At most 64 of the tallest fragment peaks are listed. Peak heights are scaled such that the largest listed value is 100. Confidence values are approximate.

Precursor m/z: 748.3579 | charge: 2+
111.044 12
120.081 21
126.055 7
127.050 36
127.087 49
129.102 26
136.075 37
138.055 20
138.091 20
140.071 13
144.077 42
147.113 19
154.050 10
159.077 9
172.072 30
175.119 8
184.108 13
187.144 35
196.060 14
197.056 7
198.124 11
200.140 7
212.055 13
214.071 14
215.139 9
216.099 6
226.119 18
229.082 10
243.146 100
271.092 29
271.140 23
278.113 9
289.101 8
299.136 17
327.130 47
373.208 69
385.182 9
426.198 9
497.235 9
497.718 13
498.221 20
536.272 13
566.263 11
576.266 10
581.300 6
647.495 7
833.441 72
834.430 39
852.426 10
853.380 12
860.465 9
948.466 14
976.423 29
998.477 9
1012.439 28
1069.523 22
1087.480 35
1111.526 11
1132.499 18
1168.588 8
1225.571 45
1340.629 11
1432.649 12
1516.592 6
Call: [Carbamidomethyl]-NVNYDPSLYPEK
Estimated probability: 0.85
Other candidates: nothing close
Modified residues: carbamidomethylation on the N-terminus
Monoisotopic mass: 1494.6991 Da
Precursor mass error: +1.5 ppm
Backbone bonds with an ion: 8 of 11
Measured neutral mass: 1494.701 Da
Order taken from the database: P6-L8, P10-E11
Fragment ions: y(1)-H2O 129.102 | immonium Y 136.075 | a(1) 144.077 | y(1) 147.113 | b(1) 172.072 | a(2) 243.146 | b(2) 271.140 | y(3) 373.208 | b(3) 385.182 | y(4) 536.272 | y(7) 833.441 | y(8) 948.466 | y(9) 1111.526 | y(10) 1225.571

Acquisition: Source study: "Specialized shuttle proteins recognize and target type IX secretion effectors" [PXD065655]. The sample was prepared from Flavobacterium johnsoniae. Sample conditions: strain: CJ1827 (streptomycin-resistant derivative of ATCC 17061); material: cell lysate; medium: Casitone Yeast Extract (CYE); extract: anti-GFP co-immunoprecipitation after DSSO cross-linking. Cleaved with trypsin. Mass spectrometer: Q Exactive Plus. Fragments with a clear isotope pattern were recalculated as singly charged ions.